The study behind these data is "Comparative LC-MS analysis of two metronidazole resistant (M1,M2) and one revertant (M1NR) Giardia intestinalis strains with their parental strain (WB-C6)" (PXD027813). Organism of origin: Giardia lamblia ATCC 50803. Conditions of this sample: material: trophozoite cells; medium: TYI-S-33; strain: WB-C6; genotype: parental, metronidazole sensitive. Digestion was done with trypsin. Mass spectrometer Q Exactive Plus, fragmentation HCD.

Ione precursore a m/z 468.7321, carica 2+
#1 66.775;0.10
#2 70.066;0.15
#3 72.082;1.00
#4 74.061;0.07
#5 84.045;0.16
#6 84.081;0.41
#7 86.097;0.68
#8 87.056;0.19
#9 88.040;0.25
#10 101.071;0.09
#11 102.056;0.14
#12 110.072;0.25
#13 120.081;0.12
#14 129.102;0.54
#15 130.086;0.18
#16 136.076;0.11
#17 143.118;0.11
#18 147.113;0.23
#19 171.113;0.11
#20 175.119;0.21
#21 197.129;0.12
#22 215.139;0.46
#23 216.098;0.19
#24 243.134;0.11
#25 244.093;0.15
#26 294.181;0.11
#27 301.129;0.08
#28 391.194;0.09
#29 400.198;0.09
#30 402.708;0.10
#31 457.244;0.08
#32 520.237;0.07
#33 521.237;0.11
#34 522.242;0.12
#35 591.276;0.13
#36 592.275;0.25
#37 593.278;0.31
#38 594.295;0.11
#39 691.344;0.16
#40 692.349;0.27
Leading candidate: NEVHYFK
Confidence: very high, 99%
Alternatives: none in contention
Elemental formula: C44H61N11O12; Error: -0.5 ppm; Matched intensity: 51%; Bonds covered: 5 of 6; Organism: Giardia intestinalis; Precursor neutral mass: 935.450 Da; Residues the ladder does not order: N1-E2
What each peak is: {"72.082": "Imm-V", "129.102": "y1-H2O", "84.081": "Imm-K-NH3", "110.072": "Imm-H", "147.113": "y1", "216.098": "a2", "87.056": "a1", "130.086": "y1-NH3", "84.045": "Imm-E-H2O", "244.093": "b2", "102.056": "Imm-E", "120.081": "Imm-F", "136.076": "Imm-Y", "594.295": "y4", "294.181": "y2", "402.708": "y6-H2O^2", "400.198": "int. VHY", "457.244": "y3"}